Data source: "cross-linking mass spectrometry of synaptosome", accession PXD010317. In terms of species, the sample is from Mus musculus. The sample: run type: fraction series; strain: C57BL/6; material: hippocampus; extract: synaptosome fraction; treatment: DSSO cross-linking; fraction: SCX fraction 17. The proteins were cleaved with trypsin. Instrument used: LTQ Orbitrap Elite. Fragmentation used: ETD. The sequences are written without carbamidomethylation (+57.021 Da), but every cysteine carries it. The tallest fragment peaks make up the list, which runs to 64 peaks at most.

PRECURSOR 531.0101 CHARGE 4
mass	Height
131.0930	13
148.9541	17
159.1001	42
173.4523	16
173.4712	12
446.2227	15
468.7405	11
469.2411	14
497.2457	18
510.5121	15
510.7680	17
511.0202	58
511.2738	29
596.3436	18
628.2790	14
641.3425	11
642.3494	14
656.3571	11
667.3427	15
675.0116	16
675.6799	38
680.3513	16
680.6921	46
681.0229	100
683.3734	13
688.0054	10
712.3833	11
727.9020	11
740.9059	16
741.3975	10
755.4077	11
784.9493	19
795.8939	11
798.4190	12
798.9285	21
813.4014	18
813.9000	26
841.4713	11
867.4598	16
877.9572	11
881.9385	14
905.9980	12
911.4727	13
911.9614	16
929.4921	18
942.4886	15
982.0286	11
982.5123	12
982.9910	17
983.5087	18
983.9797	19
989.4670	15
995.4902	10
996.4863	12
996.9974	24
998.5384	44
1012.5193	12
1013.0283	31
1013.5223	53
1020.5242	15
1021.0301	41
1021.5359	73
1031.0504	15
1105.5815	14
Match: GADVHAVTVDGWTPLHSACK
ID confidence: 90%
Not ruled out: nothing close
Calculated monoisotopic mass: 2120.0109 Da | Mass error: +0.2 ppm | Backbone bonds with an ion: 6 of 19 | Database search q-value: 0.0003 | Protein match: Ankyrin repeat domain-containing protein 49 (Ankrd49, Q8VE42) | Observed mass: 2120.011 Da | Residues whose order the peaks leave open: G1-V4, A6-V7, T8-V9, G11-C19
Peak labels: 813.9000 [z15 2+ iso1], 813.4014 [z15 2+], 497.2457 [c5], 867.4598 [c9], 667.3427 [c7], 628.2790 [z11 2+], 881.9385 [z16 2+], 131.0930 [z1], 982.5123 [c10], 996.4863 [c19 2+]